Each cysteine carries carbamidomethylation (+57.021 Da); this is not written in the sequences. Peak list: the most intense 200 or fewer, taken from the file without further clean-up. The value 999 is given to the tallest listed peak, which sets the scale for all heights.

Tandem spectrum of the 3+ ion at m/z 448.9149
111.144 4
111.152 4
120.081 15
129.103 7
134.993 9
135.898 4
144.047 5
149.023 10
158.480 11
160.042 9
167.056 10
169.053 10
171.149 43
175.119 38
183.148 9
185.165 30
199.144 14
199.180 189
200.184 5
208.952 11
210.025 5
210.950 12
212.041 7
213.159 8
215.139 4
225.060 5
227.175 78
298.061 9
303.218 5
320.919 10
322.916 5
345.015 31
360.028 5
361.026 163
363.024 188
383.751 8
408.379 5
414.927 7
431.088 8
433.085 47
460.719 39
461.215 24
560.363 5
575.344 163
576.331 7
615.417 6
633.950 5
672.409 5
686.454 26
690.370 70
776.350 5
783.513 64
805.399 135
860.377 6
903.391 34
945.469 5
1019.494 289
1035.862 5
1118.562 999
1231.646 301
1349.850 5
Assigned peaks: 175.119 (y1 +R); 575.344 (y4 +MRL); 690.370 (y5 +D); 805.399 (y6 +D); 460.719 (y7++ +D); 1019.494 (y8 +V); 1118.562 (y9 +V); 1231.646 (y10 +L); 227.175 (b2 +IL); 903.391 (y7-NH3); 199.180 (a2); 171.149 (internal VV-CO); 185.165 (internal LV-CO); 199.144 (internal VV); 213.159 (internal LV); 200.184 (a2 13C)
Best match: ILVVDDDMRLR (99%)
Modified residues: none; Formula: C57H101N17O18S; Theoretical neutral mass: 1343.7231 Da; Precursor mass error: -0.2 ppm; Intensity explained: 75%; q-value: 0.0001; Taxon: Escherichia coli; Precursor neutral mass: 1343.723 Da; Order taken from the database: M8-L10

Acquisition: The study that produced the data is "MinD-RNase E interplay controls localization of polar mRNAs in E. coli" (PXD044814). The sample derives from Escherichia coli. Sample conditions: strain: chi1488 (minicell-producing); material: minicells (cell poles); extract: anti-GFP pull-down of MS2-GFP-bound RNA, on-bead tryptic digest. The peptides result from digestion with trypsin. Acquired on Q Exactive Plus. Note that fragments of known charge are reported as if singly charged.